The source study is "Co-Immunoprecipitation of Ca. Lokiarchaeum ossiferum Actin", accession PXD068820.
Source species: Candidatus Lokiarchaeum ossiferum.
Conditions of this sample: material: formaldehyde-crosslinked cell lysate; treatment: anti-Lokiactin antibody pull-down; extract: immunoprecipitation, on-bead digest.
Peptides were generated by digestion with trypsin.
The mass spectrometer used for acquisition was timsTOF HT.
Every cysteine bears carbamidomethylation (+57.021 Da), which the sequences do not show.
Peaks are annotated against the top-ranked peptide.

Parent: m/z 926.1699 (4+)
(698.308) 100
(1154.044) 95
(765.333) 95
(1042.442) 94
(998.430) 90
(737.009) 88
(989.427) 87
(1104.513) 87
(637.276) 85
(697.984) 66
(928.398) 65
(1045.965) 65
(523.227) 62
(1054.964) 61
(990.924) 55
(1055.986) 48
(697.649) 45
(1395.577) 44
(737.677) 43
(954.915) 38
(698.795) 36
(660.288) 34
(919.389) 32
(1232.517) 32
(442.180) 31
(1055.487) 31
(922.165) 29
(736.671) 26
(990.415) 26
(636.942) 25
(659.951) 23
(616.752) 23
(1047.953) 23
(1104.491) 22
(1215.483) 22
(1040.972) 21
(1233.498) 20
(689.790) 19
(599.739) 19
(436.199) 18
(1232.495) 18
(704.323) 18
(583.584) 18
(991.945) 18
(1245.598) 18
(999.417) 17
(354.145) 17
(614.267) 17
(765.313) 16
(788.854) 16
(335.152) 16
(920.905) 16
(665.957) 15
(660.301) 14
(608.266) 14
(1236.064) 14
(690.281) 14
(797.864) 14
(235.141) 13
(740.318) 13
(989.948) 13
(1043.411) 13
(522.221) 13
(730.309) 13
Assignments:
m/z 335.152: y(2)
m/z 436.199: y(3)
m/z 523.227: y(4)
m/z 637.276: y(5)
m/z 765.333: y(6)
m/z 928.398: y(7)
m/z 1042.442: y(8)
m/z 1232.517: y(9)
m/z 616.752: y(9)^2
m/z 1395.577: y(10)
m/z 442.180: b(3)
m/z 919.389: b(17)^2
m/z 954.915: b(18)^2
m/z 636.942: b(18)^3
m/z 998.430: b(19)^2
m/z 665.957: b(19)^3
m/z 1054.964: b(20)^2
m/z 1104.513: b(21)^2
m/z 736.671: b(21)^3
m/z 1154.044: b(22)^2
m/z 1215.483: y(9)-17
m/z 689.790: y(10)-17^2
m/z 788.854: y(12)-17^2
m/z 989.427: b(19)-18^2
m/z 1045.965: b(20)-18^2
m/z 354.145: int(YW[+3.9949])
Putative peptide: MYFLTAHHCGMGTASTAASIVVYW[+3.9949]NYQNSTCR - 40%
Observed mass: 3700.650 Da